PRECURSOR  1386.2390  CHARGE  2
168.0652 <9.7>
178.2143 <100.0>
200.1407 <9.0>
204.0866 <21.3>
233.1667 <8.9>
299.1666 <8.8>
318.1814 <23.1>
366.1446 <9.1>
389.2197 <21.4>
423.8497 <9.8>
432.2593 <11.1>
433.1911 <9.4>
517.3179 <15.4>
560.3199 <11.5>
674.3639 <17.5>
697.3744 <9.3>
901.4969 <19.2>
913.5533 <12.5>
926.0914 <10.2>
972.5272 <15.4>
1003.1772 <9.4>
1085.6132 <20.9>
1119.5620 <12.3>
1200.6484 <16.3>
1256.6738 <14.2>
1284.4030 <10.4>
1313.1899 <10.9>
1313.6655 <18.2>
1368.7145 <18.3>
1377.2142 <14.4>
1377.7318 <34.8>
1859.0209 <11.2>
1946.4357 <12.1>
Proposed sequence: LFGAKPVSLTGKQEDDLANINQWVK
How sure: confident
Modified residues: none; Theoretical neutral mass: 2770.4654 Da; Precursor error: -0.7 ppm; Intensity explained: 45%; Backbone bonds with an ion: 12 of 24; Neutral mass: 2770.463 Da; Order not shown by the fragments: L1-G3, P6-L9, T10-D15, N19-I20, W23-V24
Fragment ions: {"432.2593": "y3", "560.3199": "y4", "674.3639": "y5", "901.4969": "y7", "972.5272": "y8", "1085.6132": "y9", "1200.6484": "y10", "318.1814": "b3", "389.2197": "b4", "517.3179": "b5", "913.5533": "b9", "1313.1899": "b24 2+", "233.1667": "a2", "1377.7318": "precursor-NH3 2+", "200.1407": "int AK"}

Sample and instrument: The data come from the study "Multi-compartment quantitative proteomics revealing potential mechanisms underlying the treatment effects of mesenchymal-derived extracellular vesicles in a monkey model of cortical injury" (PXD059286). Material from Macaca mulatta was analysed. Digested with trypsin. Acquisition: HCD on Orbitrap Fusion Lumos.